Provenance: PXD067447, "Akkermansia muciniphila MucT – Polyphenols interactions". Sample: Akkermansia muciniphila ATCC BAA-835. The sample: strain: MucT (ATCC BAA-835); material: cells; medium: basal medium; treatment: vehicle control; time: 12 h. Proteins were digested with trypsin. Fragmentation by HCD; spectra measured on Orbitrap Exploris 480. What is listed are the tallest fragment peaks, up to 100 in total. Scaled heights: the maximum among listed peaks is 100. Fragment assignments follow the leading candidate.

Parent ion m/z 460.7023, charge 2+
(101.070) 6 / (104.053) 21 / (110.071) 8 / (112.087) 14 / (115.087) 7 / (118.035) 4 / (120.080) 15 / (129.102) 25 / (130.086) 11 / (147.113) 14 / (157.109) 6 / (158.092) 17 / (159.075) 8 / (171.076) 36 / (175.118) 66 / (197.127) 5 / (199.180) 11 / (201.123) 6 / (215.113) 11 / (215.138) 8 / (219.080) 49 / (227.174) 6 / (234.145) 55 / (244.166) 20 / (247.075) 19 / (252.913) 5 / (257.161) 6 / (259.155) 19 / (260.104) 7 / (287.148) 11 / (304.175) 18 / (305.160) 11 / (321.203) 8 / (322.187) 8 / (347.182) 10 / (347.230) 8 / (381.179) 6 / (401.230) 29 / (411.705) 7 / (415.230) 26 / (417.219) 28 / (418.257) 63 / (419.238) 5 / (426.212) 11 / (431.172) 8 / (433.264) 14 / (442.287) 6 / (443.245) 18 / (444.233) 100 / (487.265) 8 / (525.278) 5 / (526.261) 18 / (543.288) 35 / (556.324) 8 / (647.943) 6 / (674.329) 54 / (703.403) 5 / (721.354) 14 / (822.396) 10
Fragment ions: y1 +K at 147.113; y2 +P at 244.166; y4 +GN at 415.230; y5 +Q at 543.288; y6 +M at 674.329; b2 +DM at 247.075; y1-H2O at 129.102; y1-NH3 at 130.086; y5-NH3 at 526.261; a2 at 219.080; int(MQGN) at 431.172; imm(Q) at 101.070; imm(M) at 104.053
Hits:
1) DMMQGNPK (near certain, 99%)
PTMs: none
Calculated mass: 919.3892 Da
Backbone bonds with an ion: 5 of 7
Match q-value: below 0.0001
Organism: Akkermansia muciniphila
Order taken from the database: D1-M2, G5-N6